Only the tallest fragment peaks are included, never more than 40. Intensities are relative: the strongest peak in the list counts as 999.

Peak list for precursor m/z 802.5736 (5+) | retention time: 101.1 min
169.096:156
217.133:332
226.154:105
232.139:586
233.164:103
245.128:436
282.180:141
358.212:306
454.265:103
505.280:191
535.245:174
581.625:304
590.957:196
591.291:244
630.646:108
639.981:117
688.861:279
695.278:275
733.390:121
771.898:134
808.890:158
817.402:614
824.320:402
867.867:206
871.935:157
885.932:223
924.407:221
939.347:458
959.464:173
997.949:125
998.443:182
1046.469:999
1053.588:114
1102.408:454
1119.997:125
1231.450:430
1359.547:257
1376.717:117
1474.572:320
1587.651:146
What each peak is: y2 +GR = 232.139; y5 +TSD = 535.245; y6 +C[+57.0215] = 695.278; y7 +E = 824.320; y8 +D = 939.347; y9 +Y = 1102.408; y10 +E = 1231.450; y11 +K = 1359.547; y12 +D = 1474.572; y13 +L = 1587.651; y14^2 +F = 867.867; y15^2 +L = 924.407; y16^2 +F = 997.949; y17^2 +P = 1046.469; y18^2 +F = 1119.997; b2 +KP = 226.154; b11 = 1053.588; b14 +HGE = 1376.717; b14^2 = 688.861; b16^2 +PC[+57.0215] = 817.402; b17^2 +H = 885.932; b17^3 = 590.957; b18^2 +F = 959.464; b18^3 = 639.981; b16-NH3^2 = 808.890; internal-PA = 169.096; internal-FP-CO = 217.133; internal-FP = 245.128; internal-PAL = 282.180; internal-PFL = 358.212; internal-PALTA = 454.265; internal-FPFL = 505.280; internal-PFLFLD = 733.390; b17^3 isotope = 591.291; y16^2 isotope = 998.443
Rank 1: KPALTAIEGTAHGEPC[+57.0215]HFPFLFLDKEYDEC[+57.0215]TSDGR
Reliability: secure, 99%
Other candidates: none close
Mods: carbamidomethylation on C16 and carbamidomethylation on C30 | Monoisotopic mass: 4007.8458 Da | Precursor mass error: -3.5 ppm | Explained intensity: 92% | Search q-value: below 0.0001

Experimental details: Biological source: Homo sapiens. Sample conditions: material: retinal pigment epithelium, organelle-enriched fraction; clinical group: no AMD (Minnesota Grading System stage 1). The protease used was trypsin. The peptides were measured on Orbitrap Fusion Lumos.